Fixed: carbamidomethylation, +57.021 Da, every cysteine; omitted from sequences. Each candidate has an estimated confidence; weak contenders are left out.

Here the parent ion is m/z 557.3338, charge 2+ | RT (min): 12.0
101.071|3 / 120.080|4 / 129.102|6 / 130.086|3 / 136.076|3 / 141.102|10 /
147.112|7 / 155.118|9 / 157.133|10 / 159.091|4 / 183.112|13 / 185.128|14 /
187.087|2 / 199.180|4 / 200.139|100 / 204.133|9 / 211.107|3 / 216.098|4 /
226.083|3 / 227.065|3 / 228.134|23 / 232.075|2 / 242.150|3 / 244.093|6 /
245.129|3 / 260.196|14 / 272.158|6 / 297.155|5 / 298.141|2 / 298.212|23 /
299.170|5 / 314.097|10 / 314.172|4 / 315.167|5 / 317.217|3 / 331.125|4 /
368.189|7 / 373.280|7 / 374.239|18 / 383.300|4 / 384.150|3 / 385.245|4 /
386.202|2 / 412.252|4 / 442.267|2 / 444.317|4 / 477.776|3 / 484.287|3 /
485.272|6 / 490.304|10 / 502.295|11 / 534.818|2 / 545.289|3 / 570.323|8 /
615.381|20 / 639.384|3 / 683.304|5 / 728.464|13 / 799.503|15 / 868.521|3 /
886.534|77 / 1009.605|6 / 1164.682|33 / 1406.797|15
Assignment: NISAIIQGIGK
ID confidence: 99%
Molecular formula: C49H88N14O15; Monoisotopic mass: 1112.6554 Da; Precursor mass error: -2.1 ppm; Intensity explained: 66%; Cleavages seen: 9 of 10; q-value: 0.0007; Neutral mass: 1112.653 Da; Residues whose order the peaks leave open: N1-I2
Peak identities: 147.112: y1, 204.133: y2, 317.217: y3, 374.239: y4, 502.295: y5, 615.381: y6, 728.464: y7, 799.503: y8, 886.534: y9, 228.134: b2, 315.167: b3, 386.202: b4, 129.102: y1-H2O, 130.086: y1-NH3, 485.272: y5-NH3, 868.521: y9-H2O, 211.107: b2-NH3, 297.155: b3-H2O, 298.141: b3-NH3, 368.189: b4-H2O, 200.139: a2, 157.133: internal AI-CO, 185.128: internal AI, 242.150: internal IQ, 272.158: internal ISA, 298.212: internal AII, 299.170: internal IQG, 385.245: internal ISAI, 412.252: internal IIQG, 101.071: imm. Q

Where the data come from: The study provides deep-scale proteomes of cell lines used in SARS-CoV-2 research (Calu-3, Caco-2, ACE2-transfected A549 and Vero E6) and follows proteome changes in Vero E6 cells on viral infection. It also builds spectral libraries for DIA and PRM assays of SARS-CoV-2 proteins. Protease used: trypsin. Which instrument? Orbitrap Fusion Lumos.